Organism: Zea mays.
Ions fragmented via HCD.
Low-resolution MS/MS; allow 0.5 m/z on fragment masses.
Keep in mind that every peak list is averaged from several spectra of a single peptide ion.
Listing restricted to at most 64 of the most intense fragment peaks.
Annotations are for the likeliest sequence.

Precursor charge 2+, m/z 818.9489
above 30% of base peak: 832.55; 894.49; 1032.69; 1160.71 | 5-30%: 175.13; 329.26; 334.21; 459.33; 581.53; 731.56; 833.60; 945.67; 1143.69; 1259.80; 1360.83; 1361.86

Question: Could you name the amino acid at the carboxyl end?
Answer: Lysine (K).

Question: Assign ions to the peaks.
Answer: b4-H2O at 459.33 | y6 at 731.56 | y7 at 832.55 | y7 M+1 at 833.60 | y8 at 945.67 | y9 at 1032.69 | y10-NH3 at 1143.69 | y10 at 1160.71 | y11 at 1259.80 | y12 at 1360.83 | y12 M+1 at 1361.86

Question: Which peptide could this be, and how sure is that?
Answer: YITVQSLTEEGLRK, probability 0.99

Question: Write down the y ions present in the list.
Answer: y6, y7, y8, y9, y10, y11 and y12.

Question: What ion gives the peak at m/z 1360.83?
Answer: m/z 1360.83 is labelled y12, which refers to the last 12 residues (TVQSLTEEGLRK), charge 1+.